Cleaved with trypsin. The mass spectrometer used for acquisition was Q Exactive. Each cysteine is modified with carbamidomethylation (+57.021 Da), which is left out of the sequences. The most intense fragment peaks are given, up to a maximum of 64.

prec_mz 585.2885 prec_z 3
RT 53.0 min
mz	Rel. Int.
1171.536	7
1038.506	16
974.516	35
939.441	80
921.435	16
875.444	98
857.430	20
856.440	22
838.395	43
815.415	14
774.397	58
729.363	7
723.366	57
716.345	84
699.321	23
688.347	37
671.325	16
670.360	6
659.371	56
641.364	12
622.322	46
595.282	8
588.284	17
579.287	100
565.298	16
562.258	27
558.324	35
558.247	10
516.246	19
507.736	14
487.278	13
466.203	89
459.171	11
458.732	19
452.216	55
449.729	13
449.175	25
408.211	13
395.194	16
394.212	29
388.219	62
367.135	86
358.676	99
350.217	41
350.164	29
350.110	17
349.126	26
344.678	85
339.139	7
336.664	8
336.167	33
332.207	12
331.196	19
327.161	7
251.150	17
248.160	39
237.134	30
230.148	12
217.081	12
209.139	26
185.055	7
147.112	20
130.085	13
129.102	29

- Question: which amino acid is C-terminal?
  That is lysine (K).

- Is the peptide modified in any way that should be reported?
  Yes (oxidation on M14).

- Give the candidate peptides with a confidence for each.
  DNHVLHVTDTGIGM[+15.9949]TK
Estimated probability: 99%

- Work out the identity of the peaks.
  147.112 y1; 248.160 y2; 395.194 y3; 452.216 y4; 565.298 y5; 622.322 y6; 723.366 y7; 838.395 y8; 939.441 y9; 1038.506 y10; 588.284 y11 2+; 367.135 b3; 466.203 b4; 579.287 b5; 716.345 b6; 358.676 b6 2+; 815.415 b7; 408.211 b7 2+; 458.732 b8 2+; 516.246 b9 2+; 595.282 b11 2+; 129.102 y1-H2O; 130.085 y1-NH3; 230.148 y2-H2O; 331.196 y3-CH4SO; 388.219 y4-CH4SO; 558.324 y6-CH4SO; 659.371 y7-CH4SO; 774.397 y8-CH4SO; 875.444 y9-CH4SO; 921.435 y9-H2O; 974.516 y10-CH4SO; 349.126 b3-H2O; 350.110 b3-NH3; 449.175 b4-NH3; 562.258 b5-NH3; 699.321 b6-NH3; 350.164 b6-NH3 2+; 449.729 b8-H2O 2+; 507.736 b9-NH3 2+; 1171.536 b11-H2O; 671.325 b13-H2O 2+; 339.139 a3; 688.347 a6; 209.139 internal-HV-CO; 217.081 internal-TD; 237.134 internal-HV; 251.150 internal-LH; 350.217 internal-HVL; 487.278 internal-HVLH

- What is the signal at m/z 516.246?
  The ion observed at m/z 516.246 is b9 2+. It represents the first 9 residues (DNHVLHVTD), charge 2+.

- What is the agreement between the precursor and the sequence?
  From the calculated m/z, 585.2894, an error of -1.6 ppm follows.

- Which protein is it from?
  HSP90B (MEDL_30204, A0A8S3S5L7), residues 143 to 158.